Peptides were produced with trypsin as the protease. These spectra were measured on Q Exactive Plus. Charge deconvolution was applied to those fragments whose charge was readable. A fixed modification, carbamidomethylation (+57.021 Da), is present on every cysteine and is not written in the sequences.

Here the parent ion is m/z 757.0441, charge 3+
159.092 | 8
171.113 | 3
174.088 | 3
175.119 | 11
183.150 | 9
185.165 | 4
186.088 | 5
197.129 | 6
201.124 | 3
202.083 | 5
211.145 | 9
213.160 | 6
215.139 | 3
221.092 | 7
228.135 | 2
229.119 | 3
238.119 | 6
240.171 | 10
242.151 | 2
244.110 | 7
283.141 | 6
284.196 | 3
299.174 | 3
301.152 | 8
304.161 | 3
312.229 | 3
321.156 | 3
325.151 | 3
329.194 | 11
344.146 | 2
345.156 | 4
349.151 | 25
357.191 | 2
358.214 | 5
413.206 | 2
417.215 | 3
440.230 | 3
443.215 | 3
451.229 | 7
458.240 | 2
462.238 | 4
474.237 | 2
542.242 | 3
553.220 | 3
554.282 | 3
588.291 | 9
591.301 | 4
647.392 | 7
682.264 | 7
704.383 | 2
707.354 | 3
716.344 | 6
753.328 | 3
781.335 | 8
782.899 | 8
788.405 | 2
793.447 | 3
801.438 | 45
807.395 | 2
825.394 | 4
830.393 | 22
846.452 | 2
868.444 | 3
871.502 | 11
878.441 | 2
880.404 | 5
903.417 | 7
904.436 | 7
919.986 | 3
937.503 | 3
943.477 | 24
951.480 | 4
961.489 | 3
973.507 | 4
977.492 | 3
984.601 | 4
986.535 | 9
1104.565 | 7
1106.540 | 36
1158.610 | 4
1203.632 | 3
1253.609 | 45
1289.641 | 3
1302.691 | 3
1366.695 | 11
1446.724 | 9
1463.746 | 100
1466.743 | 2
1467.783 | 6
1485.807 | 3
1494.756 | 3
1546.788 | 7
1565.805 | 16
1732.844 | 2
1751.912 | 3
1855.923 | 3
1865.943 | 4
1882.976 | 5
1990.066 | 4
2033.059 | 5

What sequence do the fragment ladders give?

From precursor m/z 757.0441 and charge 3+, the neutral mass comes to 2268.110 Da.

For the y series, read from the C-terminus and start from water plus a proton (19.018):
y1 175.119: +156.101 = R
y2 304.161: +129.042 = E
y3 451.229: +147.068 = F
y4 588.291: +137.062 = H
y5 716.344: +128.053 = Q
y6 830.393: +114.049 = N
y7 943.477: +113.084 = L/I
y8 1106.540: +163.063 = Y
y9 1253.609: +147.069 = F
y10 1366.695: +113.086 = L/I
y11 1463.746: +97.051 = P
The last y ion falls 805.37 short of MH+, which corresponds to an open gap

b series read N-terminus first; origin at a proton (1.007):
b2 221.092: +220.085 = a gap that fits G + Y (order open)
b3 349.151: +128.059 = Q
b4 462.238: +113.087 = L/I

Between the cleavages of b 462.238 and y 1463.746, by the precursor mass: 344.14 = an open gap

So far the sequence reads [220.085 Da]QL[344.14 Da]PLFYLNQHFER, with masses in place of the unread parts. L = Leu or Ile.

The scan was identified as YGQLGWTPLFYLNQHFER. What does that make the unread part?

Gap 220.085 -> YG (220.085)
Gap 344.14 -> GWT (344.148)
Peptide mass: 2268.112 Da (calculated).

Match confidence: confident, 99%
Interpreted peaks: imm. W at 159.092; int(LG) at 171.113; y1 at 175.119; int(PL-CO) at 183.150; int(GQ) at 186.088; int(PL) at 211.145; b2 at 221.092; int(LN) at 228.135; int(QL) at 242.151; int(GW) at 244.110; int(GQL) at 299.174; y2 at 304.161; a3 at 321.156; int(GWT) at 345.156; b3 at 349.151; int(LGW) at 357.191; int(PLF) at 358.214; y3 at 451.229; int(LGWT) at 458.240; b4 at 462.238; y4 at 588.291; y5 at 716.344; y12 2+ at 782.899; y6 at 830.393; y7 at 943.477; y8 at 1106.540; y9 at 1253.609; y10 at 1366.695; y11-NH3 at 1446.724; y11 at 1463.746; y12-H2O at 1546.788